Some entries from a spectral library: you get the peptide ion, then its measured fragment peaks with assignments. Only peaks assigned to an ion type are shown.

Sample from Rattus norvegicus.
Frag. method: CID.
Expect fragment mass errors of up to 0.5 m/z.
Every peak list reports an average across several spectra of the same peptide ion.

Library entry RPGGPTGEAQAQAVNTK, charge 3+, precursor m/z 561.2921
248.20=42 [y2]
344.30=45 [y3-H2O]
362.30=315 [y3]
363.30=40 [y3 iso1]
376.90=58 [b8 2+]
412.40=324 [b9 2+]
461.30=264 [y4]
462.40=54 [y4 iso1]
467.60=81 [b10-H2O 2+ or b10-NH3 2+]
476.40=611 [b10 2+]
503.10=98 [b11-H2O 2+ or b11-NH3 2+]
512.00=1000 [b11 2+]
532.40=269 [y5]
533.30=61 [y5 iso1]
550.00=313 [y11-H2O 2+]
576.00=340 [b12 2+]
602.70=87 [b13-H2O 2+ or b13-NH3 2+]
611.60=801 [b13 2+]
642.40=36 [y6-H2O]
643.40=50 [y6-NH3]
652.20=86 [b14-H2O 2+ or b14-NH3 2+]
660.80=989 [b14 2+]
713.40=38 [y7-H2O]
718.10=226 [b15 2+]
731.40=256 [y7]
732.40=76 [y7 iso1]
752.40=111 [b8]
753.40=34 [b8 iso1]
768.70=99 [b16 2+]
823.40=80 [b9]
824.50=31 [b9 iso1]
859.50=83 [y8]
860.50=29 [y8 iso1]
951.50=74 [b10]
952.60=27 [b10 iso1]
1022.50=33 [b11]
How sure: very high, 99%